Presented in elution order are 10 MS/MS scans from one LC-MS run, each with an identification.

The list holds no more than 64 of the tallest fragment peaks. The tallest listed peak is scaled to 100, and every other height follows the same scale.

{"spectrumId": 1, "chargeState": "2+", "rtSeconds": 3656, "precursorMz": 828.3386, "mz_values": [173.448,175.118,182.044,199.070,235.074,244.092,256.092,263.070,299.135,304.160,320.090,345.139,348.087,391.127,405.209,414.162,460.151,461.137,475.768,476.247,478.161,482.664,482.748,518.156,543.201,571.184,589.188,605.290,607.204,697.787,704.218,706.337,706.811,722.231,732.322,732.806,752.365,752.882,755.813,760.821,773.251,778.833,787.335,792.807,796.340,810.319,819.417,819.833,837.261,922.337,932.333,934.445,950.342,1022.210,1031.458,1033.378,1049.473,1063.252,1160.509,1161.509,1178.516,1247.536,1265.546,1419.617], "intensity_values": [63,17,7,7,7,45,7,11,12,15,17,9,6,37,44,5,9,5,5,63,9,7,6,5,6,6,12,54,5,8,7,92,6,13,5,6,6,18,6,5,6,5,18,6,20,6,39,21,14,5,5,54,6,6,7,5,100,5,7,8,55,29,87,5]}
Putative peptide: AGDM[+15.9949]SEDDLTEATER
How sure: 99%
Interpreted peaks:
mz,ion
175.12,y1+
235.07,int. M[+15.9949]S
244.09,b3+
263.07,int. DM[+15.9949]
304.16,y2+
320.09,int. GDM[+15.9949]
391.13,b4+
405.21,y3+
414.16,b5-CH4SO+
460.15,b5-H2O+
476.25,y4+
478.16,b5+
543.20,b6-CH4SO+
589.19,b6-H2O+
605.29,y5+
607.20,b6+
697.79,y12-H2O++
704.22,b7-H2O+
706.34,y6+
722.23,b7+
760.82,y14-CH4SO++
792.81,y14++
796.34,precursor-CH4SO++
819.42,y7+
819.83,precursor-NH3++
837.26,b8+
932.33,b9-H2O+
934.45,y8+
950.34,b9+
1031.46,y9-H2O+
1033.38,b10-H2O+
1049.47,y9+
1160.51,y10-H2O+
1161.51,y10-H2O+ isotope
1178.52,y10+
1247.54,y11-H2O+
1265.55,y11+

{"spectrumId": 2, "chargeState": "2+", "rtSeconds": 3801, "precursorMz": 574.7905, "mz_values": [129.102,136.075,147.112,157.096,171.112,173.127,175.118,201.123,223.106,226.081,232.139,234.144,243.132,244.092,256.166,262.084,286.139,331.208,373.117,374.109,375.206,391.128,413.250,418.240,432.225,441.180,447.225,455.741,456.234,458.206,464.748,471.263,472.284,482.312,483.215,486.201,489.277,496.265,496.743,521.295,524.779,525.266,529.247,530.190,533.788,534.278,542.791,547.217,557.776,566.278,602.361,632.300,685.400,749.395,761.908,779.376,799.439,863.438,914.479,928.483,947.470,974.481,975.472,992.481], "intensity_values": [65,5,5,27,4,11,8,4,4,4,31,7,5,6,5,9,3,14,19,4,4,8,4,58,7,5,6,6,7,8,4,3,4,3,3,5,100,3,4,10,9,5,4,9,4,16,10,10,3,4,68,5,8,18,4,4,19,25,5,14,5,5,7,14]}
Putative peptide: GVENM[+15.9949]IASVGR
How sure: 99%
Interpreted peaks:
mz,ion
129.10,a2+
157.10,b2+
175.12,y1+
226.08,int. EN-H2O
232.14,y2+
244.09,int. EN
262.08,int. NM[+15.9949]
286.14,b3+
331.21,y3+
373.12,int. ENM[+15.9949]-H2O
375.21,y7++
391.13,int. ENM[+15.9949]
418.24,y4+
432.23,y8++
464.75,y9-CH4SO++
471.26,y5-H2O+
483.22,b5-CH4SO+
489.28,y5+
496.74,y9++
530.19,b5-NH3+
542.79,precursor-CH4SO++
547.22,b5+
566.28,precursor-NH3++
602.36,y6+
685.40,y7-CH4SO+
749.40,y7+
799.44,y8-CH4SO+
863.44,y8+
928.48,y9-CH4SO+
992.48,y9+

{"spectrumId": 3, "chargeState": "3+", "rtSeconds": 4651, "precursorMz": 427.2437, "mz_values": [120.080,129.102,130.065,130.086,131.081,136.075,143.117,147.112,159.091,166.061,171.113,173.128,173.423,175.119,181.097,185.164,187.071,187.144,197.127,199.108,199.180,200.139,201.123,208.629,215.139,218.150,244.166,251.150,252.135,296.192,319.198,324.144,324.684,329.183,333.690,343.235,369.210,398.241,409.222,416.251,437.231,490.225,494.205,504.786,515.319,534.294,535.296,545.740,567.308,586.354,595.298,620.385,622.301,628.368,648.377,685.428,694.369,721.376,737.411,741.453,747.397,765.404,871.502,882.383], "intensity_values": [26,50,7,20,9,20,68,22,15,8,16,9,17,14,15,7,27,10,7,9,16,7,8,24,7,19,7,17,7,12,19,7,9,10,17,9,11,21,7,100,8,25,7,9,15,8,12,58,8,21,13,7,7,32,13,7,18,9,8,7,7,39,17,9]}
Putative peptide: GTIHWVAVPTAK
How sure: 99%
Interpreted peaks:
mz,ion
129.10,y1-H2O+
130.09,y1-NH3+
131.08,a2+
147.11,y1+
159.09,imm. W
200.14,y2-H2O+
201.12,y2-NH3+
208.63,y4++
218.15,y2+
244.17,a3+
319.20,y3+
369.21,int. AVPT
398.24,y4-H2O+
409.22,b4+
416.25,y4+
437.23,int. IHW
504.79,y9++
515.32,y5+
567.31,b11++
586.35,y6+
595.30,b5+
685.43,y7+
694.37,b6+
737.41,a7+
747.40,b7-H2O+
765.40,b7+
871.50,y8+

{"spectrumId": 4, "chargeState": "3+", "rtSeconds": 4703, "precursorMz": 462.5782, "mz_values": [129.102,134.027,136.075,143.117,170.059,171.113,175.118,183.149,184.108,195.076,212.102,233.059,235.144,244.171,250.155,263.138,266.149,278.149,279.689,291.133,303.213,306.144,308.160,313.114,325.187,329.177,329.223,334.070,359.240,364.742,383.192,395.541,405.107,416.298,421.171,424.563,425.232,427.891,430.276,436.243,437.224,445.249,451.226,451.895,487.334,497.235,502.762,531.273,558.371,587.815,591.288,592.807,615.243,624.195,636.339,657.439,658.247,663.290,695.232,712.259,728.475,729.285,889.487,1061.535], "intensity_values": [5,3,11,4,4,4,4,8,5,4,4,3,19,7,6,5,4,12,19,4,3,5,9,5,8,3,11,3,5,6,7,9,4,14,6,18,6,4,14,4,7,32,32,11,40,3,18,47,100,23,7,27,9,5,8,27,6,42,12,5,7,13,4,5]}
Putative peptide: NPIGDC[+58.0055]AVAALRK
How sure: 90%
Interpreted peaks:
mz,ion
129.10,y1-H2O+
143.12,int. IG-CO
171.11,int. IG
184.11,a2+
195.08,b2-NH3+
212.10,b2+
233.06,int. C[+58.0055]A
244.17,y4++
279.69,y5++
303.21,y2+
308.16,b3-NH3+
325.19,b3+
329.22,y6++
334.07,int. GDC[+58.0055]
364.74,y7++
383.19,int. PIGD
405.11,int. GDC[+58.0055]A
416.30,y3+
424.56,y12+++
445.25,y8++
487.33,y4+
497.24,b5+
502.76,y9++
531.27,y10++
558.37,y5+
587.82,y11++
615.24,int. PIGDC[+58.0055]A
636.34,y12++
657.44,y6+
658.25,b6+
712.26,b7-NH3+
728.48,y7+
729.29,b7+
889.49,y8+
1061.54,y10+

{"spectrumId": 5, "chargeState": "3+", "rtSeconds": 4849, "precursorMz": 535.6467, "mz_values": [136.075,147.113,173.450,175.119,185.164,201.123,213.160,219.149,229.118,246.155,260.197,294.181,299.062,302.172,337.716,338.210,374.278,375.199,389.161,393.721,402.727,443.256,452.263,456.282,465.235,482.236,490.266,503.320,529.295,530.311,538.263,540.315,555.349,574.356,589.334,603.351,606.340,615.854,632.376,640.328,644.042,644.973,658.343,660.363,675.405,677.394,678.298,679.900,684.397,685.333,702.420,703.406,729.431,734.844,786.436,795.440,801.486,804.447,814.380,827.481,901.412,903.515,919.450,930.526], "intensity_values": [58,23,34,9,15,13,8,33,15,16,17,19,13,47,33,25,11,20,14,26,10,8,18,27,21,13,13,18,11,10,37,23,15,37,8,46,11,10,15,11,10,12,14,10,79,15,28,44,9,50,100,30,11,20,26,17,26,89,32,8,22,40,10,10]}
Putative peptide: FVKDIVVETAEKVK
How sure: 99%
Interpreted peaks:
mz,ion
147.11,y1+
185.16,int. IV-CO
201.12,int. DI-CO
213.16,int. IV
219.15,a2+
229.12,int. DI
338.21,y6++
374.28,y3+
393.72,y7-H2O++
402.73,y7++
443.26,y8-H2O++
452.26,y8++
456.28,int. VKDI
490.27,b4+
503.32,y4+
574.36,y5+
603.35,b5+
615.85,y11++
675.41,y6+
679.90,y12++
702.42,b6+
729.43,y13++
786.44,y7-H2O+
801.49,b7+
804.45,y7+
903.52,y8+
930.53,b8+

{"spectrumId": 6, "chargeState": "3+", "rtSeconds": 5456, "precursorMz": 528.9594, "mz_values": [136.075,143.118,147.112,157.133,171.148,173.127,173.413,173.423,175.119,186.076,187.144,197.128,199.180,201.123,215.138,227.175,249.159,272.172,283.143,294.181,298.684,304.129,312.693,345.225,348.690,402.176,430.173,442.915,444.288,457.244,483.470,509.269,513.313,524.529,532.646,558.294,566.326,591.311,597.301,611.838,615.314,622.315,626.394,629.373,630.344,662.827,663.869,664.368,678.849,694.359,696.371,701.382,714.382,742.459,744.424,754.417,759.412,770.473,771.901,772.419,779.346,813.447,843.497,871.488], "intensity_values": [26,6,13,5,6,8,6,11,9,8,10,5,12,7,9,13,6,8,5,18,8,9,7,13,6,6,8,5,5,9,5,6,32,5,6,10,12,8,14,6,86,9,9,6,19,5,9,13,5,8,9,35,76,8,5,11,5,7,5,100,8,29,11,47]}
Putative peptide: KLTTADAAVVGTYFK
How sure: 99%
Interpreted peaks:
mz,ion
136.08,imm. Y
147.11,y1+
187.14,int. LT-CO
197.13,int. LT-H2O
215.14,int. LT
249.16,b5-H2O++
294.18,y2+
348.69,y6-H2O++
457.24,y3+
558.29,y4+
597.30,y5-H2O+
615.31,y5+
630.34,b6+
696.37,y6-H2O+
701.38,b7+
714.38,y6+
744.42,a8+
772.42,b8+
813.45,y7+
843.50,a9+
871.49,b9+

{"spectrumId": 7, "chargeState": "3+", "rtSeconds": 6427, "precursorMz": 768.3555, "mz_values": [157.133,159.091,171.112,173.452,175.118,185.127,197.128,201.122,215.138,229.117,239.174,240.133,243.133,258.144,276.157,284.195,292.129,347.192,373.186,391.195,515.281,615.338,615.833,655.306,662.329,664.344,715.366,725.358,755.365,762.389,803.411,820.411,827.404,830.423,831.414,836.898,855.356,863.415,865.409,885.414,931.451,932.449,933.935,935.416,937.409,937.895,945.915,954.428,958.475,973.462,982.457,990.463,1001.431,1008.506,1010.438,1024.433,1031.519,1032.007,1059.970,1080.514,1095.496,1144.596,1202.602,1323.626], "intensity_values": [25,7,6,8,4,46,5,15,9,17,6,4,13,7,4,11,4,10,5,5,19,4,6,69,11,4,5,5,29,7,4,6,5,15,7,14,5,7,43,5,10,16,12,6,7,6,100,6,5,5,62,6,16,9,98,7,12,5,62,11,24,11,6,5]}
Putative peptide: LAVEC[+58.0055]GYWNNFRYNPAAEK
How sure: 90%
Interpreted peaks:
mz,ion
157.13,a2+
159.09,imm. W
171.11,int. AV
185.13,b2+
201.12,int. VE-CO
229.12,int. VE
240.13,int. PAA
258.14,y5++
276.16,y2+
284.20,b3+
347.19,y3+
515.28,y5+
662.33,y11++
755.37,y12++
836.90,y13++
865.41,y14++
931.45,y8-NH3+
937.41,y15-NH3++
945.92,y15++
1001.43,y16-H2O++
1010.44,y16++
1059.97,y17++
1095.50,y18++
1323.63,y11+

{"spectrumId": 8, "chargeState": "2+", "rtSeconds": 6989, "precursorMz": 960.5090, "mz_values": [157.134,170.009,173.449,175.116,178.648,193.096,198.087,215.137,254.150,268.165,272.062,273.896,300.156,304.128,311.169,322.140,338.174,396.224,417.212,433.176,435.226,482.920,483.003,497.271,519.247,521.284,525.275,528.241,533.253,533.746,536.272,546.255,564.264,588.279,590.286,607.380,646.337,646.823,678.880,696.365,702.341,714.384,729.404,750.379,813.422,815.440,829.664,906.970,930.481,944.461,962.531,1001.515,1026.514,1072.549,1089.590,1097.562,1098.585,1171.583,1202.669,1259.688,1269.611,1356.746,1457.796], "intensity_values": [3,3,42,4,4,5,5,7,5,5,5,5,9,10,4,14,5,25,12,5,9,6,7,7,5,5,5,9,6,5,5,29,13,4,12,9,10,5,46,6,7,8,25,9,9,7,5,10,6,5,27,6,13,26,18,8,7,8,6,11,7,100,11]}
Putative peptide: ELGYTPGLQPAADYIAIK
How sure: 90%
Interpreted peaks:
mz,ion
215.14,a2+
268.17,int. PGL
300.16,b3+
304.13,int. GYT-H2O
322.14,int. GYT
396.22,int. PGLQ
435.23,int. LGYT
536.27,a5+
546.26,b5-H2O+
564.26,b5+
607.38,y5+
678.88,y13++
729.40,y14++
813.42,b8-H2O+
1089.59,y10+
1202.67,y11+
1259.69,y12+
1356.75,y13+
1457.80,y14+

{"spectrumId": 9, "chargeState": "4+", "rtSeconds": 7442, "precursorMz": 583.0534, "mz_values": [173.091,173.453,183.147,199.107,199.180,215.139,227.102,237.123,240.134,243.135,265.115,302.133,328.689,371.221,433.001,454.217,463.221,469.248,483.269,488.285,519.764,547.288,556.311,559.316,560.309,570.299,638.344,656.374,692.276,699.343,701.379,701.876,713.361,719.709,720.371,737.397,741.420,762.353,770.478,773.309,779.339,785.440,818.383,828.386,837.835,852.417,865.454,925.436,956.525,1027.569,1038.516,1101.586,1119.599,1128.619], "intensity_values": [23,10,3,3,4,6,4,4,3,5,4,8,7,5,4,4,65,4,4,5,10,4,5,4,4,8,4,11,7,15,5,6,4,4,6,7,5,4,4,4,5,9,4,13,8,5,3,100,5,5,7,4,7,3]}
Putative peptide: TAEIEKLIETYLPEETGHQK
How sure: 99%
Interpreted peaks:
mz,ion
173.09,b2+
199.11,int. PE-CO
215.14,int. EI-CO
227.10,int. PE
243.14,int. EI
302.13,b3+
454.22,y8-H2O++
463.22,y8++
469.25,y4+
519.76,y9++
570.30,y5+
699.34,y6+
719.71,y18+++
785.44,b7+
828.39,y7+
925.44,y8+
1027.57,b9+
1038.52,y9+
1128.62,b10+

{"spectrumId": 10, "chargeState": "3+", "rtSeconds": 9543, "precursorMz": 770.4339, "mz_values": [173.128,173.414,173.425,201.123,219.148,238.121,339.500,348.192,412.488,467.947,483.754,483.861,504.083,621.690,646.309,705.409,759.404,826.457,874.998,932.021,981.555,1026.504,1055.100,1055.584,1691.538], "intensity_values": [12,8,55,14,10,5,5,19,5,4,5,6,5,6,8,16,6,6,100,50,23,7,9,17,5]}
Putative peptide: SLFVNPIEPELVREVIEAVR
How sure: 90%
Interpreted peaks:
mz,ion
173.13,a2+
201.12,b2+
348.19,b3+
705.41,y12++
875.00,y15++
932.02,y16++
981.56,y17++

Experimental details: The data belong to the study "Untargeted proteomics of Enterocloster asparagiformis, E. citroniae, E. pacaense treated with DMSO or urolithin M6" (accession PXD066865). Sample conditions: material: cell lysate; treatment: vehicle (DMSO); time: 4 h. The protease here was trypsin. Data were collected on Orbitrap Fusion.